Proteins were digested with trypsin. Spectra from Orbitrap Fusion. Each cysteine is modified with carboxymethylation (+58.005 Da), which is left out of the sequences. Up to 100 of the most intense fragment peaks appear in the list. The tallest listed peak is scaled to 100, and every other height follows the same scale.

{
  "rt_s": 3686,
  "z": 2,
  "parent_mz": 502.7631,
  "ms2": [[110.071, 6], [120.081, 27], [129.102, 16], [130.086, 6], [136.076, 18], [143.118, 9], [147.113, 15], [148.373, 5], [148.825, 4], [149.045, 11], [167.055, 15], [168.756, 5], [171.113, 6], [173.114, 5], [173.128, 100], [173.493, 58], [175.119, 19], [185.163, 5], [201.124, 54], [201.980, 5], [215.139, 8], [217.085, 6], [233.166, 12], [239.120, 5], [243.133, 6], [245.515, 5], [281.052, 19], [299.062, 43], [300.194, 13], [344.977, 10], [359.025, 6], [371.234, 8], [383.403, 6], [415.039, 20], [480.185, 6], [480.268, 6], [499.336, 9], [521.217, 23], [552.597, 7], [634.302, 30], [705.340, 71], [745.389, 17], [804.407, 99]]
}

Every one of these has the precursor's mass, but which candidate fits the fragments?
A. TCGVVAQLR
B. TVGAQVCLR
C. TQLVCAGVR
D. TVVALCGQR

(D)

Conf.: 99%
Peaks accounted for:
internal VA-CO 143.118
internal VA 171.113
a2 173.128
y1 175.119
b2 201.124
b3 300.194
b4 371.234
y4 521.217
y5 634.302
y6 705.340
y7 804.407